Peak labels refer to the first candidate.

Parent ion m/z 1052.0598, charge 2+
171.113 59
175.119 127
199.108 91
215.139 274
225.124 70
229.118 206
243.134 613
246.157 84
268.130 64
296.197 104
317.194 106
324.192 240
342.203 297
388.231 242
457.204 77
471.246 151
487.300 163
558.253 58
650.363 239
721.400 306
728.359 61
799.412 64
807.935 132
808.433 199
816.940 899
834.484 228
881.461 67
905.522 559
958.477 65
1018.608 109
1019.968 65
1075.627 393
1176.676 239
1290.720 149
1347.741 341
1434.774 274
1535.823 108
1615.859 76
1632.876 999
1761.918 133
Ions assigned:
y1 175.119
y2 246.157
y3 317.194
y4 388.231
y5 487.300
y6 650.363
y7 721.400
y8 834.484
y9 905.522
y10 1018.608
y11 1075.627
y12 1176.676
y13 1290.720
y14 1347.741
y15 1434.774
y16 1535.823
y17 1632.876
y17^2+ 816.940
y18 1761.918
y18^2+ 881.461
b2 243.134
b3 342.203
b4 471.246
y17-17 1615.859
y17-18^2+ 807.935
y17-17^2+ 808.433
b2-18 225.124
b3-18 324.192
a2 215.139
int(GI) 171.113
int(PT) 199.108
int(VE) 229.118
int(PTSGN) 457.204
int(PTSGNT) 558.253
Putative peptide: ELVEPTSGNTGIALAYVAAAR (secure, 99%)
Modified residues: none
Chemical formula: C92H151N25O31
Precursor mass error: +2.0 ppm
Share of listed intensity explained: 95%
Bonds covered: 19 of 20
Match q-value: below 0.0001
Protein: Cysteine synthase (cysK, A0A6L9JIC4)
Location: 64-84
Residues the ladder does not order: E1-L2

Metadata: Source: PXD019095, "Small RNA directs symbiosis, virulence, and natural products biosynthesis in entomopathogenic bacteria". The analysed material came from Photorhabdus laumondii. The enzyme used for digestion was trypsin. Mass spectrometer used: Q Exactive.